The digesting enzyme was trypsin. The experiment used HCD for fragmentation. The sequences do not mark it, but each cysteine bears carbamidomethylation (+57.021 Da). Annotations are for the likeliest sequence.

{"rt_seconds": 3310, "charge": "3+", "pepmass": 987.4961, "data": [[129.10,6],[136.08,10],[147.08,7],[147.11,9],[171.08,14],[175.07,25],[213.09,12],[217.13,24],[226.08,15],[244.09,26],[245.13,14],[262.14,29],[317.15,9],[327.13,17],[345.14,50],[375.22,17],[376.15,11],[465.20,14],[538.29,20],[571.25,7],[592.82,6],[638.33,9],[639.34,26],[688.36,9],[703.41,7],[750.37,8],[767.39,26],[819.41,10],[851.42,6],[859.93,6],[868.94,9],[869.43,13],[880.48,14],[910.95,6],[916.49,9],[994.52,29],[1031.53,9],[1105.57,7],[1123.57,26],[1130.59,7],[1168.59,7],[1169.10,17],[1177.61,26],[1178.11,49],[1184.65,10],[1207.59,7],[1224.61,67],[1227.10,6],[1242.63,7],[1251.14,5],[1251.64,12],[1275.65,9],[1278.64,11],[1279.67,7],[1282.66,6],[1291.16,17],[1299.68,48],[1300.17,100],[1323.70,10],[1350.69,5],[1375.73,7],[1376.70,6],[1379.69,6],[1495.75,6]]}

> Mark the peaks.
* 147.11 = y1
* 262.14 = y2
* 375.22 = y3
* 538.29 = y4
* 639.34 = y5
* 767.39 = y6
* 880.48 = y7
* 994.52 = y8
* 1123.57 = y9
* 1224.61 = y10
* 1323.70 = y11
* 1177.61 = y21(2+)
* 1251.14 = y22(2+)
* 1299.68 = y23(2+)
* 175.07 = b2
* 1278.64 = b12
* 1379.69 = b13
* 819.41 = b16(2+)
* 868.94 = b17(2+)
* 129.10 = y1-H2O
* 750.37 = y6-NH3
* 1105.57 = y9-H2O
* 1207.59 = y10-NH3
* 1168.59 = y21-H2O(2+)
* 1169.10 = y21-NH3(2+)
* 1242.63 = y22-NH3(2+)
* 1291.16 = y23-NH3(2+)
* 244.09 = b3-H2O
* 345.14 = b4-H2O
* 859.93 = b17-H2O(2+)
* 910.95 = b18-NH3(2+)
* 147.08 = a2
* 217.13 = internal PF-CO
* 245.13 = internal PF
* 136.08 = immonium Y
* 869.43 = b17(2+) iso1
* 1178.11 = y21(2+) iso1
* 1251.64 = y22(2+) iso1
* 1300.17 = y23(2+) iso1

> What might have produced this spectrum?
SSSTPFPFRTGLTSGNVTENLQTYIDK - very strong, 99%

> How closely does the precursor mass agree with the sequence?
We calculate m/z 987.4927, so the error is +3.4 ppm.

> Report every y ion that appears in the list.
y1, y2, y3, y4, y5, y6, y7, y8, y9, y10, y11, y21, y22 and y23.